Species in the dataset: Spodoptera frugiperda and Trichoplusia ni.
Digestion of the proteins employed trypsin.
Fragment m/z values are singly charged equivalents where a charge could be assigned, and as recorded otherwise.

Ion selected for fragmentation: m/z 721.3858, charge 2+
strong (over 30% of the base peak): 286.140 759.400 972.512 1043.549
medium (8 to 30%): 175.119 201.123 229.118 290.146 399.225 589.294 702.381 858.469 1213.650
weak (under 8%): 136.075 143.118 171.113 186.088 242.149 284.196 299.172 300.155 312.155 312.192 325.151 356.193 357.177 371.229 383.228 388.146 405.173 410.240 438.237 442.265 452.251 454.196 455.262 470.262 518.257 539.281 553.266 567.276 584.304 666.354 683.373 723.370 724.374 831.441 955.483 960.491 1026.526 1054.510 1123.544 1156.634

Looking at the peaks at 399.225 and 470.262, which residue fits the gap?
Delta = 71.037; match: alanine (A) (residue mass 71.037).

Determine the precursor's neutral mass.
The m/z less the proton mass (1.00728), all multiplied by 2, is 1440.757 Da.

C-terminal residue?
R = arginine.

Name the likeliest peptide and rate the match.
DLGLANVGIALDDR 0.99

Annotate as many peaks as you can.
m/z 759.400: y7
m/z 1043.549: y10
m/z 972.512: y9
m/z 286.140: b3
m/z 858.469: y8
m/z 589.294: y5
m/z 290.146: y2
m/z 1213.650: y12
m/z 201.123: a2
m/z 229.118: b2
m/z 175.119: y1
m/z 702.381: y6
m/z 399.225: b4
m/z 405.173: y3
m/z 371.229: a4
m/z 1026.526: y10-NH3
m/z 470.262: b5
m/z 1156.634: y11
m/z 518.257: y4
m/z 171.113: internal LG
m/z 955.483: y9-NH3
m/z 683.373: b7
m/z 442.265: a5
m/z 143.118: internal LG-CO
m/z 567.276: b6-NH3
m/z 242.149: internal GLA
m/z 584.304: b6
m/z 186.088: internal AN
m/z 284.196: internal LGL
m/z 388.146: y3-NH3
m/z 356.193: internal GLAN
m/z 299.172: internal LAN
m/z 452.251: b5-H2O
m/z 300.155: internal ALD
m/z 723.370: b8-NH3

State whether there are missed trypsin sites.
Zero.